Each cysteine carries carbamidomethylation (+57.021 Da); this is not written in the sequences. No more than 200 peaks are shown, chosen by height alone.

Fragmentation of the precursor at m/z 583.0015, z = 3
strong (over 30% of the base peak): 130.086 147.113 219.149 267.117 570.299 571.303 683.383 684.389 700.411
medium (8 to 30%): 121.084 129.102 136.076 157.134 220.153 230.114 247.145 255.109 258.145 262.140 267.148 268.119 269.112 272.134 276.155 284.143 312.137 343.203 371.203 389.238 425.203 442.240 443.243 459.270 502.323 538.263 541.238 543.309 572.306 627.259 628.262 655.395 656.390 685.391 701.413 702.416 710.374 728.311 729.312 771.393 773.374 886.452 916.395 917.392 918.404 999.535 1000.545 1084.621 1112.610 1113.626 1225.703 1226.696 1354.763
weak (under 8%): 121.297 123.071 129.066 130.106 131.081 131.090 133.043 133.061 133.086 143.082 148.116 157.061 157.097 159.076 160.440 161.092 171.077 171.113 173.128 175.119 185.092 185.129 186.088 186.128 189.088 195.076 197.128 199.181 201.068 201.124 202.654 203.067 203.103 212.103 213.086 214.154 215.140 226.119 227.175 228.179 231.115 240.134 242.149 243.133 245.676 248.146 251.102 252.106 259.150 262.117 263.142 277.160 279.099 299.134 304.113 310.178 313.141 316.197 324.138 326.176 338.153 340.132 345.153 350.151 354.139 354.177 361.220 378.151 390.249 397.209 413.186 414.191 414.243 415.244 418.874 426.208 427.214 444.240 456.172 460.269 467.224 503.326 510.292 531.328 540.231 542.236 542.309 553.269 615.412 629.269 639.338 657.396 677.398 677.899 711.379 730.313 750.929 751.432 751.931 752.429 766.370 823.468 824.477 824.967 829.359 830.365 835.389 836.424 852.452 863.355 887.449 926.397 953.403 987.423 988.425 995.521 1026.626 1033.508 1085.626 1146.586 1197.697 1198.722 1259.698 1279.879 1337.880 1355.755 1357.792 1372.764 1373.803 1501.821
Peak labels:
  219.15 a2
  147.11 y1
  130.09 y1-NH3
  129.10 y1-H2O
  247.15 b2
  258.15 y2-H2O
  276.16 y2
  389.24 y3
  220.15 a2 13C
  502.32 y4
  615.41 y5
  751.43 y13^2 13C
  677.90 y12^2 13C
  1026.63 y9
  824.48 y14^2
  677.40 y12^2
  751.93 y13^2 13C2
  750.93 y13^2
  277.16 y2 13C
  752.43 y13^2 13C3
  503.33 y4 13C
  148.12 y1 13C
  259.15 y2-H2O 13C
  299.13 int(PSN)
  248.15 b2 13C
  131.09 y1-NH3 13C
  130.11 y1-H2O 13C
Candidate: VFFGNRPSNILLLEK
Match confidence: firm
Next best: none
PTMs: none; Precursor mass error: -0.1 ppm; Matched intensity: 24%; From protein: Glucose-6-phosphate isomerase (pgi, O25781); Protein positions: 458-472; Species: Helicobacter pylori; Measured neutral mass: 1745.983 Da

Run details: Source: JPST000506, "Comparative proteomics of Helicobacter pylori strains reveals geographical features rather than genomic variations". Sample details: organism: Helicobacter pylori. Digestion was done with trypsin.